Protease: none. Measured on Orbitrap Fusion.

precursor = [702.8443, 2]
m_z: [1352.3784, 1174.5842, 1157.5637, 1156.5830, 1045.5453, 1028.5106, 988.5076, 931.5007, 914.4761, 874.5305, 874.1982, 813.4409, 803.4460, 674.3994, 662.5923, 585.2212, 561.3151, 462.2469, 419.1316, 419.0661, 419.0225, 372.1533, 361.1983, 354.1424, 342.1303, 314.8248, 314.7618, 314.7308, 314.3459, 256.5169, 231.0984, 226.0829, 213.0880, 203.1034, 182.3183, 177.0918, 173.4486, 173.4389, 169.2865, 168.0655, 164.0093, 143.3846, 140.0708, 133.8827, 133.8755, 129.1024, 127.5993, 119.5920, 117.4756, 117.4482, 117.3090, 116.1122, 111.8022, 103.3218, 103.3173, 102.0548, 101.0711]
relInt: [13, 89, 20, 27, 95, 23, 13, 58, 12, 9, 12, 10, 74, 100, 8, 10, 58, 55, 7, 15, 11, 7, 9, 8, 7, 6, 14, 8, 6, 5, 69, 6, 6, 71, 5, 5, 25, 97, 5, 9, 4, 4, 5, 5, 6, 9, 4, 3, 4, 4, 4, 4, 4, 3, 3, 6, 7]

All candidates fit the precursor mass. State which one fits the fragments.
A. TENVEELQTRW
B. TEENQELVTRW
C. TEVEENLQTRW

TEENQELVTRW, choice B. Matching b and y ions: 4 for A, 9 for B and 4 for C.

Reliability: 99%
Fragment assignments:
674.3994  y5
1045.5453  y8
1174.5842  y9
803.4460  y6
203.1034  a2
231.0984  b2
931.5007  y7
561.3151  y4
462.2469  y3
1156.5830  y9-18
1028.5106  y8-17
1157.5637  y9-17
914.4761  y7-17
585.2212  b5-17
361.1983  y2
354.1424  internal ENQ-18
372.1533  internal ENQ
342.1303  b3-18
101.0711  Q immonium
102.0548  E immonium
213.0880  b2-18